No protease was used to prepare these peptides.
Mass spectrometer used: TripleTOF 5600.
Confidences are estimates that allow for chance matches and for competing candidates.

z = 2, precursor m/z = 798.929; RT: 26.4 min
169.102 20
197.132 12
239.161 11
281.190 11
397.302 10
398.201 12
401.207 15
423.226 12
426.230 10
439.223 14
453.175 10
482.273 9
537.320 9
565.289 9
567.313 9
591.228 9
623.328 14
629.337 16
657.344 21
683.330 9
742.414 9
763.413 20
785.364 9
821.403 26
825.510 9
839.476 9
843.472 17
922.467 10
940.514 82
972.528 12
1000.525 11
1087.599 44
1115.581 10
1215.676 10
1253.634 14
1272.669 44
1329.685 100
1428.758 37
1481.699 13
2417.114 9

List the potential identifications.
{"APVGGGAFPTIVEREP": 0.99}

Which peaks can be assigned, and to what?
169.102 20 ?
197.132 12 int. PV
239.161 11 ?
281.190 11 ?
397.302 10 ?
398.201 12 ?
401.207 15 y3
423.226 12 ?
426.230 10 ?
439.223 14 b6
453.175 10 ?
482.273 9 ?
537.320 9 ?
565.289 9 ?
567.313 9 ?
591.228 9 ?
623.328 14 ?
629.337 16 y5
657.344 21 b8
683.330 9 ?
742.414 9 y6
763.413 20 y15++
785.364 9 ?
821.403 26 ?
825.510 9 ?
839.476 9 ?
843.472 17 y7
922.467 10 ?
940.514 82 y8
972.528 12 ?
1000.525 11 ?
1087.599 44 y9
1115.581 10 ?
1215.676 10 ?
1253.634 14 ?
1272.669 44 y12
1329.685 100 y13
1428.758 37 y14
1481.699 13 ?
2417.114 9 ?